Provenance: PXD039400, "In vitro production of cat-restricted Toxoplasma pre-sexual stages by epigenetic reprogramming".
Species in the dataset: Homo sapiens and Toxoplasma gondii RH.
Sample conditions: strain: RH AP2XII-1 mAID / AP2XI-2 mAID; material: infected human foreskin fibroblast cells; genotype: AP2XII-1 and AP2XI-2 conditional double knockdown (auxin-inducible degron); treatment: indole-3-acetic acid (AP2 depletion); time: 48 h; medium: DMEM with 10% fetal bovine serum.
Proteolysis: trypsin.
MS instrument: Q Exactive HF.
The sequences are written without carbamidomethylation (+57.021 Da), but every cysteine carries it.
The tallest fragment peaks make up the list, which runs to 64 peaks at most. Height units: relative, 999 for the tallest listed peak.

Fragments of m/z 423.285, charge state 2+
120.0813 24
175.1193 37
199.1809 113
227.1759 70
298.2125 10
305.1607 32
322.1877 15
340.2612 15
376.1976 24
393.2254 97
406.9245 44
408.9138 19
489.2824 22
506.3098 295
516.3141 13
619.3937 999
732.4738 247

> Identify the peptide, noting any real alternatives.
1. LLLLAFR [almost certain, 99%]

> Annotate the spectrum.
y(1) 175.1193, y(2) 322.1877, y(3) 393.2254, y(4) 506.3098, y(5) 619.3937, y(6) 732.4738, b(2) 227.1759, b(3) 340.2612, y(2)-17 305.1607, y(3)-17 376.1976, y(4)-17 489.2824, a(2) 199.1809, internal-LLA 298.2125, imm. F 120.0813

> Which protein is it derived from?
DNA-directed RNA polymerase II subunit RPB1 (BN1205_042970, V4YZ17, Toxoplasma gondii), residues 565 to 571 (shared; other genes: 1).

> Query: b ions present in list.
b2 and b3.

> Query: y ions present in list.
y1, y2, y3, y4, y5 and y6.

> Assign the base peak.
The ion y(5) accounts for m/z 619.3937: the last 5 residues (LLAFR), charge 1+.